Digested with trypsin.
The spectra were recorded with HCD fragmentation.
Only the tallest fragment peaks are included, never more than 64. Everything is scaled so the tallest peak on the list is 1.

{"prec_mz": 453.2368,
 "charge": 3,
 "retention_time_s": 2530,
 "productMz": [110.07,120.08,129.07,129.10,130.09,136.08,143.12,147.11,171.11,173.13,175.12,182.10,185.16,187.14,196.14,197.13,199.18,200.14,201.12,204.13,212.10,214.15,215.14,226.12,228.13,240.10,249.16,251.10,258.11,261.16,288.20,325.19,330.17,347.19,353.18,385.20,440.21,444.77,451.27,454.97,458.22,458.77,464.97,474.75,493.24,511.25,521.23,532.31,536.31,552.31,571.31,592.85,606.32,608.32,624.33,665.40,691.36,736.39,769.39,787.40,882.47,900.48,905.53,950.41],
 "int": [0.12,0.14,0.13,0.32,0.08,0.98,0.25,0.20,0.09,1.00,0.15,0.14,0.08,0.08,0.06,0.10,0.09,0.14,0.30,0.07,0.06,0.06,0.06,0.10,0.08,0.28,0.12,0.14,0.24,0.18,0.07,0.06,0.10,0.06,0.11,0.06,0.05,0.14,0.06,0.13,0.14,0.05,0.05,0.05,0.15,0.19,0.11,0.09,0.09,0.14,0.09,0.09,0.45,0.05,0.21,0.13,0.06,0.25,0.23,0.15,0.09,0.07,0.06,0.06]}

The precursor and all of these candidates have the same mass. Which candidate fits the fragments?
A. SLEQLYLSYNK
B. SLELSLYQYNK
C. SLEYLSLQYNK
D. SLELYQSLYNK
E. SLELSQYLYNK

A: SLEQLYLSYNK.

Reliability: high
Annotation: a2 173.13; imm. Y 136.08; y5-H2O 606.32; y1-H2O 129.10; b2 201.12; internal EQ-H2O 240.10; internal EQ 258.11; y6-H2O 769.39; y5 624.33; y1 147.11; y4 511.25; y2 261.16; y6 787.40; y4-H2O 493.24; internal SY 251.10; b4 458.22; b3 330.17; y7-H2O 882.47; b5 571.31; y1-NH3 130.09; y7 900.48; y6-H2O++ 385.20; b4-H2O 440.21